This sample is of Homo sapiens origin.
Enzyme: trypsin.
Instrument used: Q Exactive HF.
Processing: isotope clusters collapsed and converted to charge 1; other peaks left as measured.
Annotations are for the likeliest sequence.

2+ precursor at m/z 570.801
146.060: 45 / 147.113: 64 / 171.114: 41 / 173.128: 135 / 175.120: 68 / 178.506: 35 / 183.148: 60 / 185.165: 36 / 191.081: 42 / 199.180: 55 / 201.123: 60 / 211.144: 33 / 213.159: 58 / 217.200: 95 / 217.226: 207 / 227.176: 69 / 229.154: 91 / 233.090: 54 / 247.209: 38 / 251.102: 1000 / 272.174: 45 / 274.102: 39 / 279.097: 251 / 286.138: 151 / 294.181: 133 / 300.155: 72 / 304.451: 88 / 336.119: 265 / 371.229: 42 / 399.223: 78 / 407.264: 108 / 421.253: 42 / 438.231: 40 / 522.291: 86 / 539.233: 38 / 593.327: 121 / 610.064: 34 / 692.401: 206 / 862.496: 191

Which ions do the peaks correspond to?
147.11 is y(1); 294.18 is y(2); 407.26 is y(3); 522.29 is y(4); 593.33 is y(5); 692.40 is y(6); 862.50 is y(8); 279.10 is b(2); 336.12 is b(3); 251.10 is a(2); 171.11 is internal-GI; 185.17 is internal-IV-CO; 213.16 is internal-IV; 286.14 is internal-VAD; 300.16 is internal-ADL; 399.22 is internal-IVAD

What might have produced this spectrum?
DYGIVADLFK (prob. 99%)

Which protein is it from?
Electron transfer flavoprotein subunit alpha, mitochondrial (ETFA, P13804), residues 312 to 321.

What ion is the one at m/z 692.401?
The ion at m/z 692.401 is y(6), corresponding to the last 6 residues (VADLFK), charge 1+.

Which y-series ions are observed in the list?
y1, y2, y3, y4, y5, y6 and y8.

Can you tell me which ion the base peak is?
Ion: a(2). m/z: 251.102. Corresponds to the first 2 residues (DY), charge 1+, minus CO.